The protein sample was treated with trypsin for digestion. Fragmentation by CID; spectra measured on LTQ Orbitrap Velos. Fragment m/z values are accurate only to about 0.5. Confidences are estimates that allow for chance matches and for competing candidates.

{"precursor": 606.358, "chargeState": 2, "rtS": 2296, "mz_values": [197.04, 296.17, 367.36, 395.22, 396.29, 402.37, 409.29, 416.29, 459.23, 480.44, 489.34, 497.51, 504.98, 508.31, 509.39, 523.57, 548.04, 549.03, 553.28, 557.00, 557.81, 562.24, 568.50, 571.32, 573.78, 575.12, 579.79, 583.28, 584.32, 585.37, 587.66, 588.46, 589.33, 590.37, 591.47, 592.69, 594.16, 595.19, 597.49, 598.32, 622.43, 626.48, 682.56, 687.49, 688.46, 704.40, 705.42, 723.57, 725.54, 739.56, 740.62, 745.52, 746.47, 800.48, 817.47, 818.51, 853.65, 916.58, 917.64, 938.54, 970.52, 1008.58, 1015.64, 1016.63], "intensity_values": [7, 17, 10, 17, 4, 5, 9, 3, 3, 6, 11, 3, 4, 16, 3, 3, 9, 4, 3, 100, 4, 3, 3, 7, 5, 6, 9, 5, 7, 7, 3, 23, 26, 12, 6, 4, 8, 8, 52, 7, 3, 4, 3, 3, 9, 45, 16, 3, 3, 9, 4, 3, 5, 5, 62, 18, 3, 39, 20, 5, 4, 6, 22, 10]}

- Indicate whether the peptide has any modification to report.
  No modification to report.

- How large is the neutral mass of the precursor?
  Neutral mass = 2 × (m/z − 1.00728) = 1210.701 Da.

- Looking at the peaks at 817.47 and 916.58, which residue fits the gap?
  Difference 99.11, in line with valine (V) (residue mass 99.07).

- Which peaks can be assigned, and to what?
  {"557.00": "y10^2+", "817.47": "y7", "597.49": "precursor-H2O^2+", "704.40": "y6", "916.58": "y8", "1015.64": "y9", "917.64": "y8 13C", "818.51": "y7 13C", "395.22": "b4", "296.17": "b3", "508.31": "b5 or y9^2+", "590.37": "y5", "489.34": "y4", "1016.63": "y9 13C", "367.36": "a4", "409.29": "y7^2+", "548.04": "y10-H2O^2+", "591.47": "y5 13C", "800.48": "y7-NH3", "402.37": "y3", "396.29": "b4 13C", "622.43": "b6", "723.57": "b7"}

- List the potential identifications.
  VPVVINTSLNR (prob. 99%)

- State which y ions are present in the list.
  y3, y4, y5, y6, y7, y8, y9 and y10.

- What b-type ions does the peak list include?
  b3, b4, b6 and b7.